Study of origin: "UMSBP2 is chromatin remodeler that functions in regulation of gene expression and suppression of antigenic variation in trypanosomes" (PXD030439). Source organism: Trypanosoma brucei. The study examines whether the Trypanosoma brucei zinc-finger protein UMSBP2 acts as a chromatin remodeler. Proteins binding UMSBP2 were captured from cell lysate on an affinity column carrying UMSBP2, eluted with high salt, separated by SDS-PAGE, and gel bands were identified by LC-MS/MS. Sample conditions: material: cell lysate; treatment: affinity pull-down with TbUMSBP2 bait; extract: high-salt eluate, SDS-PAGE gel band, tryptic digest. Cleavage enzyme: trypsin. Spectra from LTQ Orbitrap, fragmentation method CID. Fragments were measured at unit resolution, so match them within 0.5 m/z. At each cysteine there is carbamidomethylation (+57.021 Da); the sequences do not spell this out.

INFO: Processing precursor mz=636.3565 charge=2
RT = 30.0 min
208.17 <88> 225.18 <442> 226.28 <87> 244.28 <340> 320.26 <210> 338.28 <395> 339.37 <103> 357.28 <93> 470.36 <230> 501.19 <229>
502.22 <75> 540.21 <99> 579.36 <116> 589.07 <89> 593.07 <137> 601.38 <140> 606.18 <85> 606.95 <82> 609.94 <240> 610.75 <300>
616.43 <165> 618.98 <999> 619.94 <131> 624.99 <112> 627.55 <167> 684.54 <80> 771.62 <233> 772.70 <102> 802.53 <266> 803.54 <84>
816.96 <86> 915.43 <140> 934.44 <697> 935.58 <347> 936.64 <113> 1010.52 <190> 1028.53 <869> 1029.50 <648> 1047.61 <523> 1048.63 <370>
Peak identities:
- y2 +PK, 244.28
- y3 +I, 357.28
- y4 +L, 470.36
- y6 +VD, 684.54
- y7 +S, 771.62
- y8 +Y, 934.44
- y9 +L, 1047.61
- y10++ +H, 593.07
- b2 +SH, 225.18
- b3 +L, 338.28
- b4 +Y, 501.19
- b7 +SVD, 802.53
- b8 +L, 915.43
- b9 +I, 1028.53
- b3-H2O, 320.26
- b9-H2O, 1010.52
- prec-H2O++, 627.55
- b4 13C, 502.22
- y7 13C, 772.70
- b7 13C, 803.54
- y8 13C, 935.58
- b9 13C, 1029.50
- y9 13C, 1048.63
Top hit: SHLYSVDLIPK
Probability correct: 99%
Next best: none
Mods: none; Molecular formula: C59H94N14O17; Monoisotopic mass: 1270.6921 Da; Error: +5.0 ppm; Bond coverage: 8 of 10; Protein's organism: Trypanosoma brucei